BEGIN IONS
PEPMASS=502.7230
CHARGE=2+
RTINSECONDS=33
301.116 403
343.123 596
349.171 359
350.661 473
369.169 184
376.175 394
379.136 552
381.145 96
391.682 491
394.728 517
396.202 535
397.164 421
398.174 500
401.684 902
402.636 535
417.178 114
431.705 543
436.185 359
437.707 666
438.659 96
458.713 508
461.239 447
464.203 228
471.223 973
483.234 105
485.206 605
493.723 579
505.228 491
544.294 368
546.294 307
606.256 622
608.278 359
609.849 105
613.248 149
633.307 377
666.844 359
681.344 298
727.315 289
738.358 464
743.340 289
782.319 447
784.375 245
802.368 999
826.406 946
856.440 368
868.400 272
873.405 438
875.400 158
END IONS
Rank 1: MAGHM(ox)GQTR
Match confidence: very strong, 99%
Modified residues: oxidation on M5; Elemental formula: C38H65N15O13S2; Calculated monoisotopic mass: 1003.4328 Da; Mass error: -1.3 ppm; Matched intensity: 27%; Backbone bonds with an ion: 5 of 8; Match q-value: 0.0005; Protein match: Large ribosomal subunit protein uL3 (rplC, Q57CQ8); Taxon: Brucella abortus; Measured neutral mass: 1003.431 Da
Fragment annotation: 301.12 b(6) 2+, 369.17 a(4), 397.16 b(4), 401.68 y(7) 2+, 461.24 y(4), 493.72 prec-H2O 2+, 608.28 y(5), 681.34 y(6)-CH4SO, 738.36 y(7)-CH4SO, 802.37 y(7), 873.41 y(8)

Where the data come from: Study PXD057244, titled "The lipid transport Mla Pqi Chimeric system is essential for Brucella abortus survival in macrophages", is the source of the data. This one is from Brucella abortus. Cells lysed with DDM buffer and sonicated; avidin blocking; MpcA-StrepTag affinity purification on MagStrep XT beads; FASP tryptic digestion; LC-MS/MS on a timsTOF Pro. Recorded for this sample: material: cell lysate; extract: Strep-tag affinity pull-down of MpcA (MagStrep XT beads). The protease used was trypsin. MS/MS acquired on timsTOF Pro.